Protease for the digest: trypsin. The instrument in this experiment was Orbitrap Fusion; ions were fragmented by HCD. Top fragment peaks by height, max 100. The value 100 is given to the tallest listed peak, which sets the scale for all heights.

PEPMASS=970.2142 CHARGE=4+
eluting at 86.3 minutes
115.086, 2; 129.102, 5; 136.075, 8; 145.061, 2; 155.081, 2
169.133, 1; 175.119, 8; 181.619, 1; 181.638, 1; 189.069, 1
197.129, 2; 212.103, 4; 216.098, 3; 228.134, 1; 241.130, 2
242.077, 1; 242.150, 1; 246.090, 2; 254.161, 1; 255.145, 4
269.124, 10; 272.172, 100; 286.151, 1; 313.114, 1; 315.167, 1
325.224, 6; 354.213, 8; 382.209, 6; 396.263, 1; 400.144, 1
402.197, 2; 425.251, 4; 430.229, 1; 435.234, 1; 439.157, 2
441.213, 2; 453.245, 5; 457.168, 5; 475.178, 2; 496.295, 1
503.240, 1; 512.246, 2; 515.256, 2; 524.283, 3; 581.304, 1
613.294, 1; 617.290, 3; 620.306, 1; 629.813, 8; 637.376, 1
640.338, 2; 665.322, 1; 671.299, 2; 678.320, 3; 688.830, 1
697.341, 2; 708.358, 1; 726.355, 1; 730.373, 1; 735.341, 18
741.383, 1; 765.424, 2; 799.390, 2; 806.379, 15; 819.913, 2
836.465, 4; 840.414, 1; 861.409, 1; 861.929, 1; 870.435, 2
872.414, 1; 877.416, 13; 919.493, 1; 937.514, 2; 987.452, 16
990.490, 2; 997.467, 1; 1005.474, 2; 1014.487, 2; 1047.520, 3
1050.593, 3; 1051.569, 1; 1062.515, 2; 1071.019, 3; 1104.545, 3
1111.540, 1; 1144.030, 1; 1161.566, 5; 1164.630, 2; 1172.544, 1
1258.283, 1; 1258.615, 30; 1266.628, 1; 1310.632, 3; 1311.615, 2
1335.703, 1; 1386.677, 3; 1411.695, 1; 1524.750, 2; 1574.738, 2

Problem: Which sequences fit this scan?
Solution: GSN(deam)GSAPVKPTNQATLNTSSNLYGMGAPGGGLAAGYQDPR [good, 95%]

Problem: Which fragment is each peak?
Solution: y1 (175.119); y2 (272.172); y4 (515.256); y5 (678.320); y6 (735.341); y7 (806.379); y8 (877.416); y9 (990.490); y10 (1047.520); y11 (1104.545); y12 (1161.566); y13 (1258.615); y13++ (629.813); y15 (1386.677); y17 (1574.738); b2 (145.061); b6 (475.178); b8 (671.299); b9 (799.390); b12 (1111.540); b13++ (620.306); b14 (1310.632); b15 (1411.695); b16 (1524.750); b17++ (819.913); b18++ (870.435); b21++ (1014.487); b22++ (1071.019); y2-H2O (254.161); y2-NH3 (255.145); y27-NH3++ (1311.615); b3-H2O (242.077); b6-H2O (457.168); b15-H2O++ (697.341); b21-H2O++ (1005.474); b22-NH3++ (1062.515); b24-NH3++ (1172.544); int PG (155.081); int PV-CO (169.133); int GM (189.069); int PV (197.129); int PGG (212.103); int TN (216.098); int LN (228.134); int GLA (242.150); int GMG (246.090); int PGGG (269.124); int SNL (315.167); int PVK (325.224); int PGGGL (382.209); int APVK (396.263); int SSNL (402.197); int TLNT (430.229); int PTNQ (441.213); int PGGGLA (453.245); int PTNQA (512.246); int PTNQAT (613.294); immonium Y (136.075)